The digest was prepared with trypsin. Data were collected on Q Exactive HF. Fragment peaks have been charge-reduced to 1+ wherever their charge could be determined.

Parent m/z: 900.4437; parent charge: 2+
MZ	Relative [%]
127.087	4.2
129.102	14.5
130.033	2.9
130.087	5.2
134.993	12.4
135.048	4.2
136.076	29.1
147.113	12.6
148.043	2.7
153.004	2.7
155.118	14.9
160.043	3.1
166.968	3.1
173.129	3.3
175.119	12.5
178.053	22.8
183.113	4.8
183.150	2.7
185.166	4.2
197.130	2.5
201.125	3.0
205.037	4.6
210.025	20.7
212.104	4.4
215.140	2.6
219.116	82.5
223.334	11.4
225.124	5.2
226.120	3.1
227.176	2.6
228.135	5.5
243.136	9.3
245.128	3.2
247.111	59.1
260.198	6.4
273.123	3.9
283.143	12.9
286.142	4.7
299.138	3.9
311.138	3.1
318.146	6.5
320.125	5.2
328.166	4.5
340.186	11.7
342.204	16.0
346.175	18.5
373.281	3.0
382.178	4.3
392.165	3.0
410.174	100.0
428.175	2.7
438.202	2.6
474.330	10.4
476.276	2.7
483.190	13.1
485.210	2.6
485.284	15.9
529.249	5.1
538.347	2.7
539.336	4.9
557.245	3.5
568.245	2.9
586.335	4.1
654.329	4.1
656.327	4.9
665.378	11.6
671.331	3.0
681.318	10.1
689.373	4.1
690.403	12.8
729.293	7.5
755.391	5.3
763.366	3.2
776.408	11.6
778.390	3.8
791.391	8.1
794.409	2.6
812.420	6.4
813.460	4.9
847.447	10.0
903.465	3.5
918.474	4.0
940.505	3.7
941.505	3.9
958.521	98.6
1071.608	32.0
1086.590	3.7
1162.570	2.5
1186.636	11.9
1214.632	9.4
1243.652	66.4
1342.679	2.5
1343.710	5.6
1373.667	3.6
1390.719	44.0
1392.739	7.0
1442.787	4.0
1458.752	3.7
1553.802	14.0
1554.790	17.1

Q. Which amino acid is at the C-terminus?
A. Lysine [K].

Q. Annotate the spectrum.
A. y1 +K (147.113), y2 +L (260.198), y3 +L (373.281), y4 +T (474.330), y6 +SE (690.403), y9 +GPN (958.521), y10 +I (1071.608), y11 +D (1186.636), y12 +G (1243.652), y13 +F (1390.719), y14 +Y (1553.802), b2 +M(ox)V (247.111), b3 +Y (410.174), b4 +F (557.245), b6 +GD (729.293), y1-H2O (129.102), y1-NH3 (130.087), y9-H2O (940.505), y9-NH3 (941.505), b2-CH4SO (183.113), b3-CH4SO (346.175), b3-H2O (392.165), a2 (219.116), a3 (382.178), a4 (529.249), TL-H2O internal (197.130), PN internal (212.104), TL internal (215.140), LL internal (227.176), YF-CO internal (283.143), GDI internal (286.142), PNS internal (299.138), YF internal (311.138), FGD internal (320.125), PNSE internal (428.175), YFGD internal (483.190), imm. Y (136.076)

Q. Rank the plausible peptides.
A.
* M(ox)VYFGDIGPNSETLLK (very strong)

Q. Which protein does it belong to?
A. ATP-dependent permease PDR12 (PDR12, Q02785, Saccharomyces cerevisiae), residues 1063 to 1078.

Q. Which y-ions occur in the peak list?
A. y1, y2, y3, y4, y6, y9, y10, y11, y12, y13 and y14.

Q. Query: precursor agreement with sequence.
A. Theoretical m/z = 900.4478, thus error = -4.6 ppm.